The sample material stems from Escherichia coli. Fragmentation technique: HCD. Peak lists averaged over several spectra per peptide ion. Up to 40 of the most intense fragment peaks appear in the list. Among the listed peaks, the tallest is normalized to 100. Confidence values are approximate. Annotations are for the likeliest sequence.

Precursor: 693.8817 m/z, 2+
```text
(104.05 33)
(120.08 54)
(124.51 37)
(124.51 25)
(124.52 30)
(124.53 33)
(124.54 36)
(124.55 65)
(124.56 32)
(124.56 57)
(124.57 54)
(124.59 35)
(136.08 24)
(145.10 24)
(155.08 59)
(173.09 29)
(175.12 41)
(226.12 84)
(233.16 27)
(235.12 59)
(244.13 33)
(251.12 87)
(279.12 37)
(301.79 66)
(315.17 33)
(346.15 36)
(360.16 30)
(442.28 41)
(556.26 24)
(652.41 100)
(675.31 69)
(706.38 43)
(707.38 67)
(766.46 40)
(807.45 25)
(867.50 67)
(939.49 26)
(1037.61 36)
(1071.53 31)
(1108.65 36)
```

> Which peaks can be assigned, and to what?
  175.12 y1 +R
  442.28 y4 +PVA
  652.41 y6 +PL
  766.46 y7 +N
  867.50 y8 +T
  1037.61 y10 +GL
  1108.65 y11 +A
  279.12 b2 +MF
  251.12 a2
  104.05 immonium M
  120.08 immonium F

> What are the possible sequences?
1. MFAGLTNPLPVAR 99%

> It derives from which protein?
Bifunctional protein TrpGD (trpGD, P00904), residues 119 to 131.

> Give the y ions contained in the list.
y1, y4, y6, y7, y8, y10 and y11.